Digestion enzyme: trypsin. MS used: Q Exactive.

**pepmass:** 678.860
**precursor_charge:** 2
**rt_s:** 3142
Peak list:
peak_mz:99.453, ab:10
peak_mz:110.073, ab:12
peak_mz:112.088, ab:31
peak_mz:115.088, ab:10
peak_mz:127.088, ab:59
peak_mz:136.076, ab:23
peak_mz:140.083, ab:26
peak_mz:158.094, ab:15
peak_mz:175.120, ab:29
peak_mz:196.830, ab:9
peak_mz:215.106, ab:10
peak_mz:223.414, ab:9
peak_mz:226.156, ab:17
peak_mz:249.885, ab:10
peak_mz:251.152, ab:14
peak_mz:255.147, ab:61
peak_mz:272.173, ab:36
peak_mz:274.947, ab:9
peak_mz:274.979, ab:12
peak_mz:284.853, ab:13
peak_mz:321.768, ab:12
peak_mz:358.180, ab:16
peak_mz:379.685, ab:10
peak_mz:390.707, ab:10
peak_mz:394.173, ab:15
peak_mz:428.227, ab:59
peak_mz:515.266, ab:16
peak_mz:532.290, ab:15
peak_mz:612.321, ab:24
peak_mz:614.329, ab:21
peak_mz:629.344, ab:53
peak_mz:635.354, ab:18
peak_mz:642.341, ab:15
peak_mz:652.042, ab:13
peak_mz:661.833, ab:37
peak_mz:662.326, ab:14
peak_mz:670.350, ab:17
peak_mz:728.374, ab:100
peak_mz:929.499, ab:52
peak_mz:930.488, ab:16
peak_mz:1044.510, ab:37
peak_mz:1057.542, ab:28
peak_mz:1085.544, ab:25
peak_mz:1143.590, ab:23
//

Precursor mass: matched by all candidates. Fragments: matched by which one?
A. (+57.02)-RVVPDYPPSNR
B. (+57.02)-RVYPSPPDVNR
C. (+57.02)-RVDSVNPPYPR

The answer is C, (+57.02)-RVDSVNPPYPR. Match counts for b and y ions: 3 for A, 3 for B and 12 for C.

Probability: 0.90
Matched peaks:
112.088  immonium R-NH3
136.076  immonium Y
158.094  y1-NH3
175.120  y1
255.147  y2-NH3
272.173  y2
358.180  internal PPY
428.227  b3
515.266  b4
532.290  y4
612.321  y5-NH3
614.329  b5
629.344  y5
670.350  precursor-NH3²⁺
728.374  b6
929.499  y8
1044.510  y9
1057.542  a9
1085.544  b9
1143.590  y10